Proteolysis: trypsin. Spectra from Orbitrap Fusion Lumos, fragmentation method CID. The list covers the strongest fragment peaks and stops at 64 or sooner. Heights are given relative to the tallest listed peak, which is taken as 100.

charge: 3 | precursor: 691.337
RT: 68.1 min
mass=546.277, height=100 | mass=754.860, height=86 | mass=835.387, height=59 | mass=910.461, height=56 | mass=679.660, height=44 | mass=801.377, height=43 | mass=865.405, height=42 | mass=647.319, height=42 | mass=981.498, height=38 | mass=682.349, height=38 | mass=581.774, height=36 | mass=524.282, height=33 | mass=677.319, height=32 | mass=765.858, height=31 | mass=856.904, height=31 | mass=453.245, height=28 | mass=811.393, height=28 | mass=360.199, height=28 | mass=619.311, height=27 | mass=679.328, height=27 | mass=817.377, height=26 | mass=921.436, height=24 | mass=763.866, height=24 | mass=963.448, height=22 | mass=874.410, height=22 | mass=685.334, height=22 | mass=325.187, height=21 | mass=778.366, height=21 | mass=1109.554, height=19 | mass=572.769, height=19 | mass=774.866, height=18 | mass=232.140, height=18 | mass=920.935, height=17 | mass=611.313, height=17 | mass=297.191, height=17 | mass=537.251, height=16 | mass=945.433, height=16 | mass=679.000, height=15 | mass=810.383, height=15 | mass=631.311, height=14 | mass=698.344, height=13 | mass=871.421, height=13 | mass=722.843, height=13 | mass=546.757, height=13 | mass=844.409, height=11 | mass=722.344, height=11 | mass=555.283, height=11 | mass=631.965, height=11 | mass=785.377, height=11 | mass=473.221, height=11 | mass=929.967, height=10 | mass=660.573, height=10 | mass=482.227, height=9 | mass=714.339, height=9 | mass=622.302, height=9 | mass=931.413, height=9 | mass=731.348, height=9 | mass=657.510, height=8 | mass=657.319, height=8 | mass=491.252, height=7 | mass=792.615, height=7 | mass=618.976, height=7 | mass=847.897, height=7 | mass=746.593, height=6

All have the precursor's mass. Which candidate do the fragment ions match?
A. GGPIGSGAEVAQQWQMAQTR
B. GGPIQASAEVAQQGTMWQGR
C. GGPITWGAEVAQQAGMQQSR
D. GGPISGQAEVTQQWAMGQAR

Candidate B, GGPIQASAEVAQQGTMWQGR.

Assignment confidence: 0.99
Explained peaks:
y2: 232.140
a4: 297.191
b4: 325.187
y3: 360.199
b5: 453.245
y8-18(2+): 473.221
y8(2+): 482.227
b6: 524.282
y9-18(2+): 537.251
y4: 546.277
y10-18(2+): 572.769
y10(2+): 581.774
b7: 611.313
y11-18(2+): 622.302
y11(2+): 631.311
y5: 677.319
b8: 682.349
p-18(3+): 685.334
y13-18(2+): 722.344
y13-18(2+)+i: 722.843
y13(2+): 731.348
y14-18(2+): 765.858
y14(2+): 774.866
y6: 778.366
y15-18(2+): 801.377
y15(2+): 810.383
b9: 811.393
y7-18: 817.377
y7: 835.387
y16-18(2+): 865.405
y16(2+): 874.410
b10: 910.461
y8-18: 945.433
y8: 963.448
b11: 981.498
b12: 1109.554